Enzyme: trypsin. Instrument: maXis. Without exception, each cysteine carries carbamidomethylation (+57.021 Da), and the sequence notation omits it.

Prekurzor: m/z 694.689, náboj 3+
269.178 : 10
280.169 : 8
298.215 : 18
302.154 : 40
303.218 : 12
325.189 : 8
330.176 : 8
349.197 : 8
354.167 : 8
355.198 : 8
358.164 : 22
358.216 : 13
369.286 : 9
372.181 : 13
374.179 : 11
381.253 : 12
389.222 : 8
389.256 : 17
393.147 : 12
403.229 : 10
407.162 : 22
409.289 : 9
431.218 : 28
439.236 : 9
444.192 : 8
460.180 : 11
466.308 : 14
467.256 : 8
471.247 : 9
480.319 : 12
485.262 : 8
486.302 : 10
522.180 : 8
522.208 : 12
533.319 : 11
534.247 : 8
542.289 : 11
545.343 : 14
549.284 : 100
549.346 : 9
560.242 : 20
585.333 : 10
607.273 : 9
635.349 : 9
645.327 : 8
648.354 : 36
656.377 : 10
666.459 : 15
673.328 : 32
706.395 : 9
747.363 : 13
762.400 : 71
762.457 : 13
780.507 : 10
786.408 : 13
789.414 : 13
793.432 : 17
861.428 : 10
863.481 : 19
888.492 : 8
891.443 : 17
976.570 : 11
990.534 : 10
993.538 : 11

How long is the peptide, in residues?
The peptide is 17 residues long.

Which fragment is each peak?
y3 = 389.26, y4 = 549.28, y5 = 648.35, y6 = 762.40, y7 = 891.44, b3 = 302.15, b5 = 560.24, b6 = 673.33, b7 = 786.41, int(EEL-18) = 354.17, int(VEE) = 358.16, int(EEL) = 372.18, int(NYE) = 407.16, int(VEEL) = 471.25, int(EELL) = 485.26

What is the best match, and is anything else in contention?
AMVEELLKNYENVCTLR [almost certain, 99%]

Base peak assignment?
For m/z 549.284, the assignment is y4: the last 4 residues (CTLR), charge 1+.

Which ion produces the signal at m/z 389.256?
What appears at m/z 389.256 is y3, namely the last 3 residues (TLR), charge 1+.

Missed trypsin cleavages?
Yes, 1; the enzyme did not cut after K8.